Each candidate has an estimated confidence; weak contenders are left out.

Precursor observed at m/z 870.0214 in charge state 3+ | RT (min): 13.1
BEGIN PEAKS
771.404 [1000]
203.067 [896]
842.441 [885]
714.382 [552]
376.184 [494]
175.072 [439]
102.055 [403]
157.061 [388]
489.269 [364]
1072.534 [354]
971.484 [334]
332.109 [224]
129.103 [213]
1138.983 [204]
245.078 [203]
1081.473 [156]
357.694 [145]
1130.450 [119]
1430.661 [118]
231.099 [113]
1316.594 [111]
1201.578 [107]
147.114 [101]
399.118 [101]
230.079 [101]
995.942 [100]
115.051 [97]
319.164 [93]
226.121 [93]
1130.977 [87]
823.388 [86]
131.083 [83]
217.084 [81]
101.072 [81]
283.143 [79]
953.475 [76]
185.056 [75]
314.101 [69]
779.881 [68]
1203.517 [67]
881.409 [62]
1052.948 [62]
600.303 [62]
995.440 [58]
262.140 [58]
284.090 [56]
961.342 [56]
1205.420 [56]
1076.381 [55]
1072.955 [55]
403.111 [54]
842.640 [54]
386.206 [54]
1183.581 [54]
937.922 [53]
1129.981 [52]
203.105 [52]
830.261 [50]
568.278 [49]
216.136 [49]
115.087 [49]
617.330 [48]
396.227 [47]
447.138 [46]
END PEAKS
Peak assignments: 101.072 imm(Q); 102.055 imm(E); 115.051 int. GG; 129.103 y1-H2O; 147.114 y1; 175.072 a2; 185.056 b2-H2O; 203.067 b2; 203.105 int. ET-CO; 216.136 int. SK; 217.084 int. DE-CO; 226.121 int. PQ; 230.079 int. DN; 231.099 int. ET; 245.078 int. DE; 262.140 y2; 283.143 int. GPQ; 314.101 b3-H2O; 319.164 y3; 332.109 b3; 357.694 y7++; 376.184 y4; 386.206 y8++; 396.227 int. GPQL; 403.111 int. N[Deamidated]GDD; 447.138 b4; 489.269 y5; 568.278 int. PQLGGD; 600.303 y6-NH3; 617.330 y6; 714.382 y7; 771.404 y8; 779.881 y15++; 823.388 y16++; 842.441 y9; 937.922 y18++; 953.475 y10-H2O; 971.484 y10; 995.440 y19++; 995.942 y19++ M+1; 1052.948 y20++; 1072.534 y11; 1072.955 y21-NH3++; 1081.473 y21++; 1129.981 y22-H2O++; 1130.450 y22-NH3++; 1138.983 y22++; 1183.581 y12-H2O; 1201.578 y12; 1203.517 y23++; 1316.594 y13; 1430.661 y14
Peptide call: SDEN[Deamidated]GDDNDSKNDETEAGPQLGGDK (confident)
Modifications: deamidation on N4 | Formula: C100H154N30O52 | Theoretical neutral mass: 2607.0328 Da | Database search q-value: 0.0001 | Organism: Saccharomyces cerevisiae | Neutral mass: 2607.042 Da | Residues whose order the peaks leave open: S1-D2, N8-D9

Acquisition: The sample comes from Saccharomyces cerevisiae. Conditions of this sample: material: mitochondria; genotype: wild type; method: Orbitrap Exploris 480, DDA positive mode. Digestion protease: trypsin. Fragmentation = HCD.